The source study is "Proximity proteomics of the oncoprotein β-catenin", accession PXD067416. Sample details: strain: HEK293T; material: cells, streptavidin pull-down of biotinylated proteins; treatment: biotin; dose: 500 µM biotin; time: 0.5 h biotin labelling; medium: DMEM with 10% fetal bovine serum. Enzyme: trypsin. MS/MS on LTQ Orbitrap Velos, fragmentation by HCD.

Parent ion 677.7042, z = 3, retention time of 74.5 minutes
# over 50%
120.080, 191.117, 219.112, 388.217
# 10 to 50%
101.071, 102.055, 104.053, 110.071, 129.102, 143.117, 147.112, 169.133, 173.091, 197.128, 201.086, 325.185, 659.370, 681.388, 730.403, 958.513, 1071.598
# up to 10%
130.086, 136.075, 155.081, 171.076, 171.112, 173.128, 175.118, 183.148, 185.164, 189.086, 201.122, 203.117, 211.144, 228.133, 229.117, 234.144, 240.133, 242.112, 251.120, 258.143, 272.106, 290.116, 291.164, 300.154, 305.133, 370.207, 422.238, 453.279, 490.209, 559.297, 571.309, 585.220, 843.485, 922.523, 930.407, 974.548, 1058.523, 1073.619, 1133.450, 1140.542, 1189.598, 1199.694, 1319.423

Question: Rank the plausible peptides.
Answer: AFMGTPVQKLDLAGTLPGSK
Assignment confidence: 0.99

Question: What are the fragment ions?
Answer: 147.11 (y1); 234.14 (y2); 291.16 (y3); 388.22 (y4); 659.37 (y7); 730.40 (y8); 843.49 (y9); 958.51 (y10); 1071.60 (y11); 1199.69 (y12); 219.11 (b2); 129.10 (y1-18); 130.09 (y1-17); 370.21 (y4-18); 490.21 (b5-18); 191.12 (a2); 155.08 (int(PG)); 169.13 (int(PV-28)); 183.15 (int(LP-28)); 197.13 (int(PV)); 201.12 (int(LD-28)); 211.14 (int(LP)); 228.13 (int(VQ)); 229.12 (int(LD)); 242.11 (int(PGS)); 272.11 (int(MGT-18)); 290.12 (int(MGT)); 300.15 (int(DLA)); 325.19 (int(PVQ)); 453.28 (int(PVQK)); 681.39 (int(PVQKLD)); 101.07 (Imm-Q); 104.05 (Imm-M); 120.08 (Imm-F)